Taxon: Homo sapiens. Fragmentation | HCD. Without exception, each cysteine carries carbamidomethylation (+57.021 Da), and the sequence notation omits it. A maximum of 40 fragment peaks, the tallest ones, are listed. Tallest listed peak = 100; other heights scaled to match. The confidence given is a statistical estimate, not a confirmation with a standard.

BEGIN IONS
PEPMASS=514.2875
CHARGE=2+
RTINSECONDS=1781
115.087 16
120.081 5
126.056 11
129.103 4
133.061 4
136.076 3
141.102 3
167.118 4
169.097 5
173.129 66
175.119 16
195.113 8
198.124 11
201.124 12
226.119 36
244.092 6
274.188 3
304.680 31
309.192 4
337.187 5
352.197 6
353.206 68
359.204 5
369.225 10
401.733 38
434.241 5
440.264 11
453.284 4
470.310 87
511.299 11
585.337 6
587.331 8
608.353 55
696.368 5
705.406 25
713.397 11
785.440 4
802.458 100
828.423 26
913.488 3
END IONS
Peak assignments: 175.119 y1 +R | 369.225 y3 +PP | 440.264 y4 +A | 511.299 y5 +A | 608.353 y6 +P | 304.680 y6^2 | 705.406 y7 +P | 353.206 y7^2 | 802.458 y8 +P | 401.733 y8^2 | 226.119 b2 +PQ | 352.197 y3-NH3 | 913.488 y9-NH3 | 198.124 a2 | 141.102 int. PA-CO | 167.118 int. PP-CO | 169.097 int. PA | 195.113 int. PP | 337.187 int. PPAA | 434.241 int. PPPAA
Likeliest peptide: PQPPPAAPPR (99%)
Formula: C47H74N14O12 | Precursor error: -0.6 ppm | Intensity explained: 61% | Bonds covered: 7 of 9 | Source protein: Angiopoietin-related protein 2 (ANGPTL2, Q9UKU9) | Measured neutral mass: 1026.560 Da | Residues whose order the peaks leave open: P1-Q2